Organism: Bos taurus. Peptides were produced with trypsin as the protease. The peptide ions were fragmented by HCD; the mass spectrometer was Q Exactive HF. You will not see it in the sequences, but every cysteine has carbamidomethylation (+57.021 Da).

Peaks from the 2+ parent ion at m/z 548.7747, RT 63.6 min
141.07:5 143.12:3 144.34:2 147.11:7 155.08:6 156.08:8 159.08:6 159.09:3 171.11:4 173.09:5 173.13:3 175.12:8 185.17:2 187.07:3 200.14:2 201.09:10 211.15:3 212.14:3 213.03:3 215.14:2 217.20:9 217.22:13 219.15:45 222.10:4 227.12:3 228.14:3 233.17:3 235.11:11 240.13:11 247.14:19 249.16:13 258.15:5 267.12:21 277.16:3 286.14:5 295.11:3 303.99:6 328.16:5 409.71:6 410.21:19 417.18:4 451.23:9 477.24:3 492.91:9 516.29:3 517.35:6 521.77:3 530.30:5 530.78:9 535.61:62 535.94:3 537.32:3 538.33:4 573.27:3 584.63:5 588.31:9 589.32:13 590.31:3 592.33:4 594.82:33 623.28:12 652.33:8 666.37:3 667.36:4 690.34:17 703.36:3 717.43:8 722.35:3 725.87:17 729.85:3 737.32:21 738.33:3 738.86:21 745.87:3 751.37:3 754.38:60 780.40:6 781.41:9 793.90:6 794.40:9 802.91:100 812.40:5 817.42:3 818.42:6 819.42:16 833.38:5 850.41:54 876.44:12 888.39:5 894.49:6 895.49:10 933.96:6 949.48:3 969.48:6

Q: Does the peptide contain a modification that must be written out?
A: No, none to report.

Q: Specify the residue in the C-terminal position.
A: R, that is, arginine.

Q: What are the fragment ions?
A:
mz,ion
175.12,y1 +R
451.23,y3 +FE
623.28,y5 +GD
737.32,y6 +N
850.41,y7 +L
949.48,y8 +V
247.14,b2 +FV
833.38,y7-NH3
219.15,a2

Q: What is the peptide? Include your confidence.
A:
- FVLNGDFER, 99%

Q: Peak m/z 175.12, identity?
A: At m/z 175.12 the ion is y1, which denotes the last residue (R), charge 1+.

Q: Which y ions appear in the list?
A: y1, y3, y5, y6, y7 and y8.

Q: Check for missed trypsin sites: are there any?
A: There are none.

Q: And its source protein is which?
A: Contactin associated protein 1 (CNTNAP1, F1MJQ2), residues 286 to 294.